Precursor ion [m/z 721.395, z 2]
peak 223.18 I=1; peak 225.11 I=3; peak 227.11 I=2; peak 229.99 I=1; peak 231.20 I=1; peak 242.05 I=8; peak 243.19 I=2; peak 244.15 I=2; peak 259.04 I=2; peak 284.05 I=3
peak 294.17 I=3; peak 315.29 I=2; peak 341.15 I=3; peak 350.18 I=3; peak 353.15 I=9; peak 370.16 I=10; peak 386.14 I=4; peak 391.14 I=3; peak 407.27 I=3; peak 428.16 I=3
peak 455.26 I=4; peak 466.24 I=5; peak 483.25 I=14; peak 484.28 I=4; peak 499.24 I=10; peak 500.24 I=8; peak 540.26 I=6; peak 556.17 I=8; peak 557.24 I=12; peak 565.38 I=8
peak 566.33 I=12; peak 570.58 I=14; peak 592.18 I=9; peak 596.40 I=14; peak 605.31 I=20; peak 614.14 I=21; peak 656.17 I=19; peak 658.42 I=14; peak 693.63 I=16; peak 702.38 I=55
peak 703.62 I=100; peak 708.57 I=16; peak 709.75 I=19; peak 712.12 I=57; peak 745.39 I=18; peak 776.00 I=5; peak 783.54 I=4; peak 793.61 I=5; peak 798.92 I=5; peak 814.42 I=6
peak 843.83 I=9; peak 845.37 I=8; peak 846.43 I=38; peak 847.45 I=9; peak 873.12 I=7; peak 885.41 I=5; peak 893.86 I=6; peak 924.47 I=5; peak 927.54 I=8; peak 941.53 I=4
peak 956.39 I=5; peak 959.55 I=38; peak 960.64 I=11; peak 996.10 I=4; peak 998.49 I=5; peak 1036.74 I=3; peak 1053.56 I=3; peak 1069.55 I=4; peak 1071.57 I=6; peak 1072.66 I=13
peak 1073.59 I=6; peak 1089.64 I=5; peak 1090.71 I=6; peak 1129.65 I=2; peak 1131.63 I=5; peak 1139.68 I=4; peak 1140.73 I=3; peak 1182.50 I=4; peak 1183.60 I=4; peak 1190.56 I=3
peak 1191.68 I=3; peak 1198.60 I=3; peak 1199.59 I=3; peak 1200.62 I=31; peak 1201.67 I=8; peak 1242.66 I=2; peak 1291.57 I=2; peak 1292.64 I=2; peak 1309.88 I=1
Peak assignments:
* 225.11 = b2-NH3
* 242.05 = b2
* 353.15 = b3-NH3 or y3
* 370.16 = b3
* 455.26 = a4
* 466.24 = b4-NH3
* 483.25 = b4 or y4-NH3
* 500.24 = y4
* 540.26 = y5-NH3
* 557.24 = y5
* 596.40 = b5
* 658.42 = y6
* 712.12 = parent-H2O++
* 745.39 = y7
* 846.43 = y8
* 847.45 = y8 iso1
* 885.41 = b8
* 924.47 = b9-H2O
* 941.53 = y9-H2O
* 959.55 = y9
* 960.64 = y9 iso1
* 1071.57 = b10-H2O
* 1072.66 = y10
* 1073.59 = y10 iso1
* 1089.64 = b10
* 1183.60 = y11-NH3
* 1200.62 = y11
* 1201.67 = y11 iso1
* 1291.57 = b12
* 1292.64 = b12 iso1
Top hit: IQQILTSTGFSDK[+4.0251], high, 99%
Mods: a SILAC label on K13
Chemical formula: C63H100[2H]4N16O22
Calculated monoisotopic mass: 1440.7762 Da
Intensity explained: 43%
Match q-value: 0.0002
Protein: Dimethyladenosine transferase (DIMT1, Q9UNQ2)
Residues: 276-288
Neutral mass: 1440.775 Da

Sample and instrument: In terms of species, the sample is from Homo sapiens. Affinity purification of GFP-tagged H/ACA RNP proteins (NAF1, NHP2, GAR1) from inducible HEK293 cells with SILAC labelling against control cells without the tagged protein. The aim is to map the interactome and the assembly intermediates of box H/ACA RNPs. The sample: strain: Flp-In T-REx 293; material: cells; time: 3 h induction. Peptides were produced with trypsin as the protease. Instrument = LTQ Orbitrap Elite. Fragments were measured at unit resolution, so match them within 0.5 m/z.